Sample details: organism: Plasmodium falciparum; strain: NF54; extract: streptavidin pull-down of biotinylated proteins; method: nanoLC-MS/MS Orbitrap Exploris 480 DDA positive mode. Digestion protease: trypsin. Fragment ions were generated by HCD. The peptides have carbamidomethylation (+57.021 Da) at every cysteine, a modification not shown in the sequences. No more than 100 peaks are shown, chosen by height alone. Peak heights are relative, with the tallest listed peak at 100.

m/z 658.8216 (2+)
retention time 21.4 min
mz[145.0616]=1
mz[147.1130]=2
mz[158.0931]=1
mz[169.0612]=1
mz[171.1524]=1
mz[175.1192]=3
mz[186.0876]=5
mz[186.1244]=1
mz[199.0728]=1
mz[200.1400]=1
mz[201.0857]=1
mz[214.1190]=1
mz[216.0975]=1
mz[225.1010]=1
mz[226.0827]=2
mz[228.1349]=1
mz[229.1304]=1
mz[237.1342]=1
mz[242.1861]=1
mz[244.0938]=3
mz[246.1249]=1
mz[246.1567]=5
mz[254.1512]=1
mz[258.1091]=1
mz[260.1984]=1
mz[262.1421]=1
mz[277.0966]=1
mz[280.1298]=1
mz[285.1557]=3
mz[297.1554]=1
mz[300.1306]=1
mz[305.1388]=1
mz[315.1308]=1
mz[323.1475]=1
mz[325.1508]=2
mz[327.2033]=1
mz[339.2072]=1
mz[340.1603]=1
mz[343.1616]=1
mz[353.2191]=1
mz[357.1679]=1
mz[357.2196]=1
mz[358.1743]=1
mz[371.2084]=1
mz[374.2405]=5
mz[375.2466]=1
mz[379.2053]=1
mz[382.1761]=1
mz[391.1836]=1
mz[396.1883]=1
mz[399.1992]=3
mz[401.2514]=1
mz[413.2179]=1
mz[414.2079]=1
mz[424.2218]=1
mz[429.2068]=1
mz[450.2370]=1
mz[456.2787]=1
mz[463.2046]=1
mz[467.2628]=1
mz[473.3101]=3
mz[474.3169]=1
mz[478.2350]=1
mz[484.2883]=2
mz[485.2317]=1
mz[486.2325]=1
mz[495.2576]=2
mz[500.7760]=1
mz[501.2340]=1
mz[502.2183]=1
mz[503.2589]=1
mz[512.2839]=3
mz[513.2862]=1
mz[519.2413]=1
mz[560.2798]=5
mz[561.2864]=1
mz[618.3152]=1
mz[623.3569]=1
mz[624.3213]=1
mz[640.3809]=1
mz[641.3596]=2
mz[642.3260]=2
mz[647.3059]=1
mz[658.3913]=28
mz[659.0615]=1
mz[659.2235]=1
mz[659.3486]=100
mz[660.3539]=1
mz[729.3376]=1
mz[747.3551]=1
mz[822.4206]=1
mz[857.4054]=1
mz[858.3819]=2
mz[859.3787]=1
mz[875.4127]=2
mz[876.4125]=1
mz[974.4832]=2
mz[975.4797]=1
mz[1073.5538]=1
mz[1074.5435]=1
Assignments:
147.1130: y1
262.1421: y2
391.1836: y3
519.2413: y4
618.3152: y5
747.3551: y6
875.4127: y7
974.4832: y8
1073.5538: y9
244.0938: b2
343.1616: b3
501.2340: y4-H2O
502.2183: y4-NH3
729.3376: y6-H2O
857.4054: y7-H2O
858.3819: y7-NH3
429.2068: y7-H2O++
226.0827: b2-H2O
325.1508: b3-H2O
424.2218: b4-H2O
216.0975: a2
327.2033: internal VVQ
859.3787: y7-NH3 isotope
876.4125: y7 isotope
975.4797: y8 isotope
Putative peptide: ENVVQEVQEDK (firm)
Modified residues: none; Formula: C54H89N15O23; Theoretical neutral mass: 1315.6256 Da; Error: +2.3 ppm; Matched intensity: 12%; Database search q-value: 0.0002; Neutral mass: 1315.629 Da